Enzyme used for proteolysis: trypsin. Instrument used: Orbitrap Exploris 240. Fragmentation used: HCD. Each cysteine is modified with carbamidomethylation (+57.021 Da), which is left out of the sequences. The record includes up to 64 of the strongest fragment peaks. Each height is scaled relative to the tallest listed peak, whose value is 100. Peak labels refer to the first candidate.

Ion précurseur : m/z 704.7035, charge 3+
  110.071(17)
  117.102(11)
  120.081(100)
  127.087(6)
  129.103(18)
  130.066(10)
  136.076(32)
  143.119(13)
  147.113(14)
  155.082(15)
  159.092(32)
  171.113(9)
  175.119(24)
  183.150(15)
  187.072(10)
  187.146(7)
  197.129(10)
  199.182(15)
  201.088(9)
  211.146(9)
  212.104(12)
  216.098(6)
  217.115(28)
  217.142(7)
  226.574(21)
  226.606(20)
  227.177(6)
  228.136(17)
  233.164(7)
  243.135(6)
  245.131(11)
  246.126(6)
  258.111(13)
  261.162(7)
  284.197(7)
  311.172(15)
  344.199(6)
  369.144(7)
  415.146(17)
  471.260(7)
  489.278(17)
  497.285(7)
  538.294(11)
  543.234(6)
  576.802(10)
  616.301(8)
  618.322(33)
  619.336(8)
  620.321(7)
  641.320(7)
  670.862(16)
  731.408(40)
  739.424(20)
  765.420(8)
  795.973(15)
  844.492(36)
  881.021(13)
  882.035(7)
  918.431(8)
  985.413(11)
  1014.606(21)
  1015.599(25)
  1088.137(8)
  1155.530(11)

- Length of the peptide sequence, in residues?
  20 residues in total.

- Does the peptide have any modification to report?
  The answer is no.

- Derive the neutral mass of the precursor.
  2111.089 Da, found by subtracting 1.00728 from the m/z and multiplying the difference by 3.

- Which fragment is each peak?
  175.119: y1 +R
489.278: y4 +SNL
618.322: y5 +E
731.408: y6 +L
844.492: y7 +L
1014.606: y9 +GI
201.088: b2 +EA
258.111: b3 +G
985.413: b10
1155.530: b12 +LG
471.260: y4-18
369.144: b4-18
284.197: int LLG
415.146: int PSDD
641.320: int PSDDLL

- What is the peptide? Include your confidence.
  EAGEAPSDDLLGILLESNLR, 0.99

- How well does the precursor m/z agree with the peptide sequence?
  The m/z should be 704.6988 in theory, so the error is +6.6 ppm.